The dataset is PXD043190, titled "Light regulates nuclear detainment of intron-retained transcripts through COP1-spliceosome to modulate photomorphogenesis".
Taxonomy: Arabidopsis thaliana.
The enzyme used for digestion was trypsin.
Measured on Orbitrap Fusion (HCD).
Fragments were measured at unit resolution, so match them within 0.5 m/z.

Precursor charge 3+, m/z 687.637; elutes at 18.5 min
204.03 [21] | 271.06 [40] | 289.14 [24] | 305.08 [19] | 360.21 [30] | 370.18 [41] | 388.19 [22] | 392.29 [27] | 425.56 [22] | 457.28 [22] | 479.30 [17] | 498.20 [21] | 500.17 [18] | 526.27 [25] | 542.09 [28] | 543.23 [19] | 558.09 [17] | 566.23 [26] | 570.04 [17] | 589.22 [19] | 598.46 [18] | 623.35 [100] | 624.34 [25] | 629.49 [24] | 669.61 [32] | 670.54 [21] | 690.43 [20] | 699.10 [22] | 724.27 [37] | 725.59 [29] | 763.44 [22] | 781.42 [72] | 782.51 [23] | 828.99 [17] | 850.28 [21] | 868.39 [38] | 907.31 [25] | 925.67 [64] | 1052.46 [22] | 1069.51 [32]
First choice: GSGSVSTAGGSGSGSGSGTGSSSTGK
How sure: 99%
Mods: none | Formula: C76H129N27O40 | Intensity explained: 64% | Bond coverage: 12 of 25 | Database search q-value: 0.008 | Order not fixed by the main ion series: G1-S4, S6-S13, G14-G16, G25-K26
Identified fragments: y7 at 623.35; y9 at 781.42; b5-H2O at 370.18; b4-H2O at 271.06; y10 at 868.39; y8 at 724.27; b18²⁺ at 669.61; y13 at 1069.51; a5 at 360.21; y4 at 392.29; y6 at 566.23; y7 iso1 at 624.34; y13-H2O²⁺ at 526.27; b4 at 289.14; y9 iso1 at 782.51; y9-H2O at 763.44; y13-NH3 at 1052.46; b6-H2O at 457.28; b5 at 388.19; y2 at 204.03; y3 at 305.08; y15-H2O²⁺ at 598.46; y5 at 479.30